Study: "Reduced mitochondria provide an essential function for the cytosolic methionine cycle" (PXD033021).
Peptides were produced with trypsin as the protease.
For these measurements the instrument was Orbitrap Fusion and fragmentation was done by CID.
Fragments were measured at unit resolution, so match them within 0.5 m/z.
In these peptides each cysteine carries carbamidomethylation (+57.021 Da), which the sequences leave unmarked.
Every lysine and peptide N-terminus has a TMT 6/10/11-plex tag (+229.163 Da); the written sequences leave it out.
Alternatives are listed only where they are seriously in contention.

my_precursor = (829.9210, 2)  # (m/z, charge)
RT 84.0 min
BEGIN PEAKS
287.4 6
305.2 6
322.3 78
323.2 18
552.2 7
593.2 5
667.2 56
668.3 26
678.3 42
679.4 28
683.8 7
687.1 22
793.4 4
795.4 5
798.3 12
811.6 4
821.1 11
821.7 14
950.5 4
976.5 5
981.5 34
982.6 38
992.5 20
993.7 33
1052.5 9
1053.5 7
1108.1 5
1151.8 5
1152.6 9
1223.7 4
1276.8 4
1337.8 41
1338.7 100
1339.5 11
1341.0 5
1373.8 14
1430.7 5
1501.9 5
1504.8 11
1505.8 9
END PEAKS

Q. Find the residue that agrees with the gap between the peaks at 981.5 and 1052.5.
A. A difference of 71.0 is observed; it matches alanine (A), residue mass 71.0.

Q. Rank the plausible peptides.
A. GPPADQADAVADFR
Est. probability: 0.99

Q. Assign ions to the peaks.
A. 287.4 b1, 305.2 y2-NH3, 322.3 y2, 552.2 b4, 667.2 b5, 668.3 b5 isotope, 678.3 y6, 687.1 y13^2, 793.4 y7, 795.4 b6, 821.1 prec-H2O^2, 821.7 prec-NH3^2, 981.5 b8, 992.5 y9, 1052.5 b9, 1053.5 b9 isotope, 1151.8 b10, 1337.8 b12

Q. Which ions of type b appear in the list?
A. b1, b4, b5, b6, b8, b9, b10 and b12.

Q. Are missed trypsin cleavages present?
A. It has none.